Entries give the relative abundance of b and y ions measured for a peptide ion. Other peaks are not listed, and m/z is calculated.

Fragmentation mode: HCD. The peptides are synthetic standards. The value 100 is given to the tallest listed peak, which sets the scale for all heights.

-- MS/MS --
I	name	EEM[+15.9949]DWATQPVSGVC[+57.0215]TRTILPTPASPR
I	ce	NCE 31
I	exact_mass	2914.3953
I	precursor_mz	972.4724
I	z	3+
| m/z (Th) | Relative | assignment |
| --- | --- | --- |
| 175.119 | 4 | y1 |
| 259.092 | 2 | b2 |
| 272.172 | 3 | y2 |
| 406.128 | 5 | b3 |
| 521.155 | 4 | b4 |
| 527.294 | 4 | y5 |
| 655.383 | 3 | y12^2 |
| 707.234 | 4 | b5 |
| 725.394 | 14 | y7 |
| 735.398 | 6 | y13^2 |
| 778.271 | 4 | b6 |
| 813.443 | 7 | y15^2 |
| 838.478 | 6 | y8 |
| 856.959 | 11 | y16^2 |
| 906.493 | 3 | y17^2 |
| 955.020 | 100 | y18^2 |
| 1019.049 | 28 | y19^2 |
| 1069.573 | 45 | y20^2 |
| 1105.092 | 36 | y21^2 |
| 1198.131 | 9 | y22^2 |
| 1255.645 | 5 | y23^2 |

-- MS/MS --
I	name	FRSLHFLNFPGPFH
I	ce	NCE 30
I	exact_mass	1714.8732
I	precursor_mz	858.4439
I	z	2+
| m/z (Th) | Relative | assignment |
| --- | --- | --- |
| 156.077 | 100 | y1 |
| 303.145 | 6 | y2 |
| 304.177 | 5 | b2 |
| 391.209 | 4 | b3 |
| 400.198 | 30 | y3 |
| 457.219 | 22 | y4 |
| 504.293 | 9 | b4 |
| 508.277 | 27 | b8^2 |
| 554.272 | 79 | y5 |
| 581.811 | 26 | b9^2 |
| 641.352 | 26 | b5 |
| 658.849 | 11 | b11^2 |
| 701.341 | 12 | y6 |
| 707.375 | 4 | b12^2 |
| 788.420 | 15 | b6 |
| 815.383 | 10 | y7 |
| 901.504 | 15 | b7 |
| 928.468 | 7 | y8 |
| 1015.547 | 24 | b8 |
| 1075.536 | 10 | y9 |
| 1162.616 | 43 | b9 |
| 1316.690 | 24 | b11 |
| 1560.811 | 21 | b13 |

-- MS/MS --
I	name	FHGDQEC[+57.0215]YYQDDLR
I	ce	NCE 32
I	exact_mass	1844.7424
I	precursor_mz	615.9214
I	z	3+
| m/z (Th) | Relative | assignment |
| --- | --- | --- |
| 175.119 | 18 | y1 |
| 285.135 | 18 | b2 |
| 288.203 | 96 | y2 |
| 323.661 | 3 | y5^2 |
| 342.156 | 4 | b3 |
| 357.646 | 10 | b6^2 |
| 403.230 | 21 | y3 |
| 405.193 | 8 | y6^2 |
| 437.661 | 7 | b7^2 |
| 457.183 | 15 | b4 |
| 518.257 | 46 | y4 |
| 585.242 | 24 | b5 |
| 646.315 | 100 | y5 |
| 714.284 | 44 | b6 |
| 809.379 | 98 | y6 |
| 874.315 | 47 | b7 |
| 972.442 | 47 | y7 |
| 1037.378 | 34 | b8 |
| 1132.473 | 10 | y8 |
| 1200.442 | 3 | b9 |

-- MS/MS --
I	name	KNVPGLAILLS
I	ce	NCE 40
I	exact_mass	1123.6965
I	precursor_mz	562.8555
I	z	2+
| m/z (Th) | Relative | assignment |
| --- | --- | --- |
| 106.050 | 4 | y1 |
| 219.134 | 26 | y2 |
| 243.145 | 5 | b2 |
| 305.190 | 2 | b6^2 |
| 340.708 | 9 | b7^2 |
| 342.214 | 19 | b3 |
| 397.250 | 1 | b8^2 |
| 496.288 | 6 | b5 |
| 609.372 | 26 | b6 |
| 680.409 | 100 | b7 |
| 783.497 | 1 | y8 |
| 793.493 | 84 | b8 |
| 906.577 | 26 | b9 |

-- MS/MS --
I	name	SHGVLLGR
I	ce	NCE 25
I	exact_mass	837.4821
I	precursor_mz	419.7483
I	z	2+
| m/z (Th) | Relative | assignment |
| --- | --- | --- |
| 175.119 | 2 | y1 |
| 225.098 | 58 | b2 |
| 232.140 | 3 | y2 |
| 282.120 | 9 | b3 |
| 345.224 | 4 | y3 |
| 376.232 | 30 | y7^2 |
| 381.188 | 6 | b4 |
| 458.309 | 13 | y4 |
| 494.272 | 3 | b5 |
| 557.377 | 10 | y5 |
| 607.356 | 1 | b6 |
| 614.398 | 100 | y6 |
| 664.378 | 1 | b7 |

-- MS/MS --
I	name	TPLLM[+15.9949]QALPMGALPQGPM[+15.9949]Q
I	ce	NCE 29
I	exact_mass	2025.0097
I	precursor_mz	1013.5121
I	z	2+
| m/z (Th) | Relative | assignment |
| --- | --- | --- |
| 147.076 | 4 | y1 |
| 199.108 | 1 | b2 |
| 294.112 | 4 | y2 |
| 312.192 | 1 | b3 |
| 391.165 | 24 | y3 |
| 425.276 | 1 | b4 |
| 448.186 | 30 | y4 |
| 572.311 | 3 | b5 |
| 576.245 | 3 | y5 |
| 673.297 | 100 | y6 |
| 700.370 | 5 | b6 |
| 771.407 | 19 | b7 |
| 786.381 | 7 | y7 |
| 884.491 | 35 | b8 |
| 914.440 | 1 | y9 |
| 981.544 | 3 | b9 |
| 1112.584 | 3 | b10 |
| 1142.533 | 14 | y11 |
| 1169.606 | 2 | b11 |
| 1240.643 | 8 | b12 |
| 1255.617 | 1 | y12 |
| 1353.727 | 16 | b13 |
| 1578.838 | 1 | b15 |
| 1635.860 | 1 | b16 |

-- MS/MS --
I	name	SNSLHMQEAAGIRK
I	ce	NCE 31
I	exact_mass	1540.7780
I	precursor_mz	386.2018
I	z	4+
| m/z (Th) | Relative | assignment |
| --- | --- | --- |
| 147.113 | 29 | y1 |
| 202.082 | 18 | b2 |
| 237.163 | 15 | y4^2 |
| 272.682 | 26 | y5^2 |
| 303.214 | 11 | y2 |
| 308.200 | 16 | y6^2 |
| 335.652 | 3 | b6^2 |
| 380.870 | 14 | y10^3 |
| 447.575 | 2 | y12^3 |
| 473.319 | 100 | y4 |
| 502.271 | 10 | y9^2 |
| 544.357 | 98 | y5 |
| 570.801 | 23 | y10^2 |
| 615.394 | 36 | y6 |
| 744.436 | 18 | y7 |
| 872.495 | 9 | y8 |
| 1003.535 | 8 | y9 |

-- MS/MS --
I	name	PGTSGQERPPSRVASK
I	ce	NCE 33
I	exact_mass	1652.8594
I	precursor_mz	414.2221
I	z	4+
| m/z (Th) | Relative | assignment |
| --- | --- | --- |
| 147.113 | 5 | y1 |
| 155.081 | 9 | b2 |
| 234.145 | 1 | y2 |
| 256.129 | 2 | b3 |
| 343.161 | 1 | b4 |
| 372.722 | 1 | y7^2 |
| 404.250 | 2 | y4 |
| 421.248 | 6 | y8^2 |
| 437.909 | 6 | y12^3 |
| 466.920 | 16 | y13^3 |
| 474.248 | 4 | b14^3 |
| 499.299 | 6 | y9^2 |
| 500.602 | 8 | y14^3 |
| 503.259 | 8 | b15^3 |
| 519.609 | 8 | y15^3 |
| 563.820 | 10 | y10^2 |
| 627.849 | 11 | y11^2 |
| 656.360 | 50 | y12^2 |
| 699.876 | 100 | y13^2 |
| 744.436 | 3 | y7 |
| 841.489 | 5 | y8 |

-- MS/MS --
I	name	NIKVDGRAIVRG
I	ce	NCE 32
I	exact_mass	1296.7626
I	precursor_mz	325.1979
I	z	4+
| m/z (Th) | Relative | assignment |
| --- | --- | --- |
| 232.140 | 10 | y2 |
| 331.209 | 21 | y3 |
| 336.219 | 5 | y6^2 |
| 364.730 | 100 | y7^2 |
| 422.243 | 71 | y8^2 |
| 444.293 | 8 | y4 |
| 471.778 | 64 | y9^2 |
| 515.330 | 15 | y5 |
| 535.825 | 14 | y10^2 |

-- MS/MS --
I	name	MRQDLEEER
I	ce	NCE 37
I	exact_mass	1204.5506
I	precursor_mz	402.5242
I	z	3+
| m/z (Th) | Relative | assignment |
| --- | --- | --- |
| 175.119 | 100 | y1 |
| 266.121 | 5 | b4^2 |
| 288.149 | 9 | b2 |
| 304.162 | 17 | y2 |
| 433.204 | 14 | y3 |
| 531.234 | 41 | b4 |
| 562.247 | 16 | y4 |

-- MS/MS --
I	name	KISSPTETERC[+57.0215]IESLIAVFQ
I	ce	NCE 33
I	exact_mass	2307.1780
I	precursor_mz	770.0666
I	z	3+
| m/z (Th) | Relative | assignment |
| --- | --- | --- |
| 147.076 | 100 | y1 |
| 242.186 | 2 | b2 |
| 294.145 | 71 | y2 |
| 393.213 | 3 | y3 |
| 416.250 | 3 | b4 |
| 645.311 | 3 | b11^2 |
| 743.393 | 2 | b7 |
| 766.375 | 6 | b13^2 |
| 809.891 | 15 | b14^2 |
| 866.433 | 33 | b15^2 |
| 922.975 | 22 | b16^2 |
| 958.493 | 37 | b17^2 |
| 1008.028 | 12 | b18^2 |
| 1081.562 | 5 | b19^2 |

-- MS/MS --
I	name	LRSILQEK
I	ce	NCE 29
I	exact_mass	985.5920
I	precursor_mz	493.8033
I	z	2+
| m/z (Th) | Relative | assignment |
| --- | --- | --- |
| 147.113 | 62 | y1 |
| 270.192 | 8 | b2 |
| 276.155 | 37 | y2 |
| 292.200 | 4 | b5^2 |
| 356.229 | 7 | b6^2 |
| 357.224 | 5 | b3 |
| 404.214 | 9 | y3 |
| 420.751 | 2 | b7^2 |
| 437.261 | 6 | y7^2 |
| 470.309 | 31 | b4 |
| 517.298 | 12 | y4 |
| 583.393 | 91 | b5 |
| 630.382 | 1 | y5 |
| 711.451 | 100 | b6 |
| 717.414 | 17 | y6 |
| 840.494 | 81 | b7 |

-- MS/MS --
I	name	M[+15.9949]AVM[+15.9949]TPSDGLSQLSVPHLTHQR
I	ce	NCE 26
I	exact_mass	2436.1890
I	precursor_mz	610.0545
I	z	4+
| m/z (Th) | Relative | assignment |
| --- | --- | --- |
| 175.119 | 2 | y1 |
| 219.080 | 4 | b2 |
| 318.148 | 10 | b3 |
| 396.217 | 2 | y6^2 |
| 440.236 | 2 | y3 |
| 444.744 | 43 | y7^2 |
| 465.184 | 5 | b4 |
| 468.257 | 12 | y12^3 |
| 494.278 | 9 | y8^2 |
| 537.794 | 45 | y9^2 |
| 541.284 | 4 | y4 |
| 566.231 | 15 | b5 |
| 594.336 | 59 | y10^2 |
| 624.662 | 12 | y17^3 |
| 658.365 | 29 | y11^2 |
| 701.881 | 100 | y12^2 |
| 740.379 | 1 | y20^3 |
| 750.316 | 2 | b7 |
| 758.423 | 10 | y13^2 |
| 786.934 | 12 | y14^2 |
| 844.447 | 12 | y15^2 |
| 865.343 | 2 | b8 |
| 887.963 | 7 | y16^2 |
| 888.480 | 30 | y7 |
| 922.365 | 30 | b9 |
| 936.490 | 4 | y17^2 |
| 1035.448 | 5 | b10 |
| 1074.580 | 2 | y9 |